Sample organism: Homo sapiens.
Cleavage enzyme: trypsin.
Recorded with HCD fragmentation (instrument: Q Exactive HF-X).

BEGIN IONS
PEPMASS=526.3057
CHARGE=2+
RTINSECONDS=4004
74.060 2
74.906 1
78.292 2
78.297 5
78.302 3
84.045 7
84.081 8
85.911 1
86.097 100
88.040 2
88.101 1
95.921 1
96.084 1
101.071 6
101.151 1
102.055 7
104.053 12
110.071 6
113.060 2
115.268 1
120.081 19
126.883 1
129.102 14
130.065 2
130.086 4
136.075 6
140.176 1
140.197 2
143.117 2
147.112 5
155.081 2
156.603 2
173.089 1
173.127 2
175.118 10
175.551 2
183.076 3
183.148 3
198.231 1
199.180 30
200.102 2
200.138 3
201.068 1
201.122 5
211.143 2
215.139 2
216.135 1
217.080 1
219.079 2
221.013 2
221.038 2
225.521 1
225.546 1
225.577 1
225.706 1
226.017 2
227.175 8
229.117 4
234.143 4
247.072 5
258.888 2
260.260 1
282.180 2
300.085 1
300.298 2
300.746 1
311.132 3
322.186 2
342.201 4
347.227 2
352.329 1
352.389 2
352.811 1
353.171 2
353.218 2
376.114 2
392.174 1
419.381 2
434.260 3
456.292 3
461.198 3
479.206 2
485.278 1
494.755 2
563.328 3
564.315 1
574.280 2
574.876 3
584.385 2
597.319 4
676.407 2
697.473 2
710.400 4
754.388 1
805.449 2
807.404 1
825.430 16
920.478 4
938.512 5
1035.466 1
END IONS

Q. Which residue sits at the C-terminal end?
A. K, that is, lysine.

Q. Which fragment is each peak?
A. 147.112: y1 | 234.143: y2 | 347.227: y3 | 434.260: y4 | 597.319: y5 | 710.400: y6 | 825.430: y7 | 938.512: y8 | 227.175: b2 | 342.201: b3 | 129.102: y1-H2O | 130.086: y1-NH3 | 216.135: y2-H2O | 199.180: a2 | 173.127: SL-CO internal | 201.122: SL internal | 229.117: LD internal | 84.081: K-NH3 immonium | 86.097: L/I immonium | 88.040: D immonium | 136.075: Y immonium

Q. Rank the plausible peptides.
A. ILDLYSLSK
Confidence in the match: high